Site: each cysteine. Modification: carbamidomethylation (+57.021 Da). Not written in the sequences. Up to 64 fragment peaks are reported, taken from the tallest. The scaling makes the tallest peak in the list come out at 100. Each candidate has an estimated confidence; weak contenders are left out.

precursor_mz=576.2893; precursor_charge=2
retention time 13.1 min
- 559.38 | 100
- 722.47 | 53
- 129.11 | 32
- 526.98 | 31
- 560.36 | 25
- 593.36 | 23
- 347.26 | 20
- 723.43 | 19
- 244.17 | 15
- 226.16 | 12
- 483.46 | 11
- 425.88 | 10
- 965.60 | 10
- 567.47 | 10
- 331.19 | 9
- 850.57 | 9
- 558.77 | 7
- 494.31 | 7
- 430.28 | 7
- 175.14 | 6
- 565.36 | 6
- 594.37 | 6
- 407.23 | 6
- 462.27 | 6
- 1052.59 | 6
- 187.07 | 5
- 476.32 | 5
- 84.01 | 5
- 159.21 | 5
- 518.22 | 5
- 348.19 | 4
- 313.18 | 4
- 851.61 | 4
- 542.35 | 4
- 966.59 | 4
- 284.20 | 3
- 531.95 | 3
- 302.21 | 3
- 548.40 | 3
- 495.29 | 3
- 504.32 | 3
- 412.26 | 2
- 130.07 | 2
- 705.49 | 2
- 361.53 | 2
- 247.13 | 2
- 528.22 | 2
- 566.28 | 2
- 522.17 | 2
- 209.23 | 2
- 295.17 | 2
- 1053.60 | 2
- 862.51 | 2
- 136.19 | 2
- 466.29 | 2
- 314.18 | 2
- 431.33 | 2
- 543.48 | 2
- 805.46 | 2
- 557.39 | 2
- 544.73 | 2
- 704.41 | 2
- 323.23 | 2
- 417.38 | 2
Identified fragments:
* 559.38 = y5
* 722.47 = y6
* 526.98 = y9²⁺
* 560.36 = y5+i
* 593.36 = b5
* 347.26 = y3
* 723.43 = y6+i
* 483.46 = y8²⁺
* 425.88 = y7²⁺
* 965.60 = y8
* 567.47 = prec-H2O²⁺
* 850.57 = y7
* 430.28 = b4
* 175.14 = y1
* 565.36 = a5
* 594.37 = b5+i
* 462.27 = y4
* 1052.59 = y9
* 187.07 = b2
* 159.21 = a2
* 851.61 = y7+i
* 542.35 = y5-NH3
* 966.59 = y8+i
* 284.20 = b3-H2O
* 302.21 = b3
* 412.26 = b4-H2O
* 1053.60 = y9+i
* 136.19 = imm Y
* 431.33 = b4+i
* 543.48 = y5-NH3+i
* 805.46 = b7
Ranked matches:
1) VSDKYPDTAR - 99%
Modifications: none
Monoisotopic mass: 1150.5619 Da
Intensity explained: 72%
From protein: S1/P1nuclease (TGME49_240280, A0A125YMH3)
Residues: 71-80
Neutral mass: 1150.564 Da
Order not shown by the fragments: T8-A9

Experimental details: The origin of the sample is Toxoplasma gondii. The proteins underwent trypsin digestion. Recorded on Orbitrap Eclipse. The fragment scans are low resolution (about ±0.5 m/z).